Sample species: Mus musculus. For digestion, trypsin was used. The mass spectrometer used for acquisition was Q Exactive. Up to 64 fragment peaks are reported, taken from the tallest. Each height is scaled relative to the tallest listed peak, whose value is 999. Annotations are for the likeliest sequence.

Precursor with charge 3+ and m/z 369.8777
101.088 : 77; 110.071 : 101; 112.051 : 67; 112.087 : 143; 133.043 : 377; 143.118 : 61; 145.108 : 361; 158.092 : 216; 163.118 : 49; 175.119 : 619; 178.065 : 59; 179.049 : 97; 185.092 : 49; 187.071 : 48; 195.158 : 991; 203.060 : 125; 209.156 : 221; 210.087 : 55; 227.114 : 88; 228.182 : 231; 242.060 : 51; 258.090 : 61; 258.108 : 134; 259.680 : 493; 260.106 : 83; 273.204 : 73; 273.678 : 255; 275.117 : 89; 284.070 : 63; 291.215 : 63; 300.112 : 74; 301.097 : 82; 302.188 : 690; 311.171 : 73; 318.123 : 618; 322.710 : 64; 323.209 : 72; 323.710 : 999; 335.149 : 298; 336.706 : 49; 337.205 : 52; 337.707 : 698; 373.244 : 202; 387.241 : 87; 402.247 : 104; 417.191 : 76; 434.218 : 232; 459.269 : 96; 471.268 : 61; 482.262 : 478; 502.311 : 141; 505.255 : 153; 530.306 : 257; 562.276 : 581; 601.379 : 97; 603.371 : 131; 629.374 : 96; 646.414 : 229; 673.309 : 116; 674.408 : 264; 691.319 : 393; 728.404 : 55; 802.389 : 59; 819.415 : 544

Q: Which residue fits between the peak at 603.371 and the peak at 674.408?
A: The gap comes to 71.037. The residue that fits is alanine (A), residue mass 71.037.

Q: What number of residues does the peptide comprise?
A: 7 amino acid residues.

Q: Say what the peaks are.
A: R-NH3 immonium at 112.087; C(cam) immonium at 133.043; cleaved tag at 145.108; y1-NH3 at 158.092; y1 at 175.119; int EG at 187.071; b1(2+) at 209.156; int EGA at 258.108; int VC[Carbamidomethyl] at 260.106; b2(2+) at 273.678; b3(2+) at 302.188; y2-NH3 at 318.123; y2 at 335.149; b4(2+) at 337.707; b5(2+) at 387.241; y3-NH3 at 417.191; y3 at 434.218; y4 at 505.255; y5 at 562.276; b3 at 603.371; a4 at 646.414; y6-H2O at 673.309; b4 at 674.408; y6 at 691.319

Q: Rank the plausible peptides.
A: [iTRAQ4plex]-K[iTRAQ4plex]EGAVC[Carbamidomethyl]R
Certainty: near certain

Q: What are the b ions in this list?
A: b1, b2, b3, b4 and b5.

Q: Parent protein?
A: Disintegrin and metalloproteinase domain-containing protein 7 (Adam7, O35227), residues 454 to 460.

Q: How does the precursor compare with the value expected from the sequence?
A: Theoretical m/z = 369.8776, thus error = +0.2 ppm.